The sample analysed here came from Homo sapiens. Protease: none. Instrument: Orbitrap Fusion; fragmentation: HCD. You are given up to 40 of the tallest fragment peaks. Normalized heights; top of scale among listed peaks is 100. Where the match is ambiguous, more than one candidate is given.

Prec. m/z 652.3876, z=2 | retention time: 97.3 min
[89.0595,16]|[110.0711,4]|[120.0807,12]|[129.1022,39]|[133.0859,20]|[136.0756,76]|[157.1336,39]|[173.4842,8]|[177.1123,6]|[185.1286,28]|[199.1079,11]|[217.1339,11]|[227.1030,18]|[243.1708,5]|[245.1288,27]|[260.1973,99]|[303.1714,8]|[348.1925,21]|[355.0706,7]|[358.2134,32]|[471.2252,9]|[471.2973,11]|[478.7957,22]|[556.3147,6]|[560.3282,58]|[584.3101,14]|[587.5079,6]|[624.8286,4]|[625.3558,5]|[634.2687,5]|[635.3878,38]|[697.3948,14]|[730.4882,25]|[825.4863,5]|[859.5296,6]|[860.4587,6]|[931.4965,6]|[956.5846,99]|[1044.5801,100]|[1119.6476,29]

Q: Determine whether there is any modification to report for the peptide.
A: None to report.

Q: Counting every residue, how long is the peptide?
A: 11 residues in total.

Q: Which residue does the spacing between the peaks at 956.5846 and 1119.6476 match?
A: The gap amounts to 163.0630; the matching residue is tyrosine (Y) at residue mass 163.0633.

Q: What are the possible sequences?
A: AIYPEPFLIKL
Confidence: firm, 99%
Runners-up: -

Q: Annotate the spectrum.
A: 120.0807 imm F, 136.0756 imm Y, 157.1336 a2, 185.1286 b2, 199.1079 internal PE-CO, 217.1339 internal PF-CO, 227.1030 internal PE, 243.1708 y2-NH3, 245.1288 internal PF, 260.1973 y2, 348.1925 b3, 358.2134 internal PFL, 471.2252 internal PEPF, 471.2973 internal PFLI, 478.7957 y8++, 560.3282 y9++, 584.3101 internal PEPFL, 697.3948 internal PEPFLI, 730.4882 y6, 859.5296 y7, 931.4965 b8, 956.5846 y8, 1044.5801 b9, 1119.6476 y9

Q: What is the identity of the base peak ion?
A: You are looking at b9 at m/z 1044.5801, which corresponds to the first 9 residues (AIYPEPFLI), charge 1+.

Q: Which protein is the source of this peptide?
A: U2 snRNP-associated SURP motif-containing protein (U2SURP, O15042), residues 661 to 671.